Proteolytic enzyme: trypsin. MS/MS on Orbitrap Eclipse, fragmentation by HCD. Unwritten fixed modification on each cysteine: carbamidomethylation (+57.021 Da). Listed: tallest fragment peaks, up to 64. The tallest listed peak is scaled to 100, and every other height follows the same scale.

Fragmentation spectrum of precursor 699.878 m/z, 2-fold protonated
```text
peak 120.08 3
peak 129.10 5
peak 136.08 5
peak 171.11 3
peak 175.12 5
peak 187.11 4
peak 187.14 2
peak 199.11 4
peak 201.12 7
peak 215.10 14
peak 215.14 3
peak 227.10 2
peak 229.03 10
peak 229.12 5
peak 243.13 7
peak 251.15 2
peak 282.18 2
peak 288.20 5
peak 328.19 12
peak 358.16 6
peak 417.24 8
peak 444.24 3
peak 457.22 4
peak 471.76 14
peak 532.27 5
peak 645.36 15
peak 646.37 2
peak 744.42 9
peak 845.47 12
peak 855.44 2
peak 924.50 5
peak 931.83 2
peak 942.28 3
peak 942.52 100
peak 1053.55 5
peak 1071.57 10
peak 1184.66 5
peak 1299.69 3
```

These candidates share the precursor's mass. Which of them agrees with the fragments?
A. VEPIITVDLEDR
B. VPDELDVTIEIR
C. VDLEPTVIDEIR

The answer is C. Matched b and y ions by option: 4 for A, 5 for B and 15 for C.

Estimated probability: 0.99
Assigned peaks: {"171.11": "int. PT-28", "175.12": "y1", "187.11": "a2", "199.11": "int. PT", "201.12": "int. TV", "215.10": "b2", "215.14": "int. LE-28", "227.10": "int. EP", "229.12": "int. DL", "243.13": "int. LE", "288.20": "y2", "328.19": "b3", "358.16": "int. DLE", "417.24": "y3", "457.22": "b4", "471.76": "y8^2", "532.27": "y4", "645.36": "y5", "744.42": "y6", "845.47": "y7", "924.50": "y8-18", "942.52": "y8", "1053.55": "y9-18", "1071.57": "y9", "1184.66": "y10", "1299.69": "y11"}